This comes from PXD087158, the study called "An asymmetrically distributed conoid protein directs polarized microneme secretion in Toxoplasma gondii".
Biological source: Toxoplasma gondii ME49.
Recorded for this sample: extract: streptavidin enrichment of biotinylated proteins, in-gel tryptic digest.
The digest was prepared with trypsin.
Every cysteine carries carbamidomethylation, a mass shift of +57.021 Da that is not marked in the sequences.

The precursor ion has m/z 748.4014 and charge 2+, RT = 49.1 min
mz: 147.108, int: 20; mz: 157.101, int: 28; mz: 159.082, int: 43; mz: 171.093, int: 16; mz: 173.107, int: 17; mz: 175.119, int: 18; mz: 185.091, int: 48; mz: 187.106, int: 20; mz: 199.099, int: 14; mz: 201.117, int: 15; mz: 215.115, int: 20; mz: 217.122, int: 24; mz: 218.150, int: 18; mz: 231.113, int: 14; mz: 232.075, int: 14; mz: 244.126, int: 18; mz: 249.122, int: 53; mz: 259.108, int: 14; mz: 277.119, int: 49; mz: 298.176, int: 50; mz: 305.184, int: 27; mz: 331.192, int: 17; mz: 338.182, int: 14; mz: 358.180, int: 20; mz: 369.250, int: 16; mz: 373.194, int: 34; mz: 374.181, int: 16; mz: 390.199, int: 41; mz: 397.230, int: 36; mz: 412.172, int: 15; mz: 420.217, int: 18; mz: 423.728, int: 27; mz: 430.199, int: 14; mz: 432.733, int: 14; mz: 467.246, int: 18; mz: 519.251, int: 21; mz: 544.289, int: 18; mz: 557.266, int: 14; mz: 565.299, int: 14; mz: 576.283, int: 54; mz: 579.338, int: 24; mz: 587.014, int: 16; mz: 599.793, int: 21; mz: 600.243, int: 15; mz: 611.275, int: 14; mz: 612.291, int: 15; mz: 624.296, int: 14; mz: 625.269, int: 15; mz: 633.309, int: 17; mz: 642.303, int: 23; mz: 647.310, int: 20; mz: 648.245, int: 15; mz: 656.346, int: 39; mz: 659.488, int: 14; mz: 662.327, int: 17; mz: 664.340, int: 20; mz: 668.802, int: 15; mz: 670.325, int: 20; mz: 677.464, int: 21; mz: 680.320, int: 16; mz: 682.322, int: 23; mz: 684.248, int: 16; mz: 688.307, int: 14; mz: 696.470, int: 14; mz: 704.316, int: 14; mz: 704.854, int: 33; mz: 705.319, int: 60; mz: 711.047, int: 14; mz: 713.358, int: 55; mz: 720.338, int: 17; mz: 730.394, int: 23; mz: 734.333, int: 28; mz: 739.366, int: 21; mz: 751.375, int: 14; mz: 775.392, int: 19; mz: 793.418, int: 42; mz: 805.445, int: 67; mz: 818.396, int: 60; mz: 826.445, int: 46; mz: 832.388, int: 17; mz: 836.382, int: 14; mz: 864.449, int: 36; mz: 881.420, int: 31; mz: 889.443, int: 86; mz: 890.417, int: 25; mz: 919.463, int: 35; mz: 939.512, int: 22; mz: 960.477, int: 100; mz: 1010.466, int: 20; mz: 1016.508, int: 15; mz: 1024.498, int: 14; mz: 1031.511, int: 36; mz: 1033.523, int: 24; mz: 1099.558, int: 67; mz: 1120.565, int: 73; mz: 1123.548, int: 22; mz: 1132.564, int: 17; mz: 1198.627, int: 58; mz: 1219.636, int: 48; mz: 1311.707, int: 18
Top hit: SPIVCILGHVDTGK
Confidence: very high, 99%
Formula: C65H110N18O20S; Explained intensity: 17%; Protein match: Eukaryotic translation initiation factor 5B (TGME49_214270, S8GDQ5); Taxon: Toxoplasma gondii; Precursor neutral mass: 1494.788 Da; Order not shown by the fragments: S1-P2, H9-D11, T12-K14
Annotation: 185.091 is b2, 187.106 is y2-17, 298.176 is b3, 305.184 is y3, 557.266 is b5, 656.346 is y6, 713.358 is y7, 826.445 is y8, 939.512 is y9, 1099.558 is y10, 1198.627 is y11, 1311.707 is y12
Another precursor seems to contribute: TVHTGPSIACSTAAALEWNEK (3+), giving 338.182 is b3, 390.199 is y3, 705.319 is y5, 793.418 is b8, 889.443 is y7, 960.477 is y8, 1031.511 is y9, 1132.564 is y10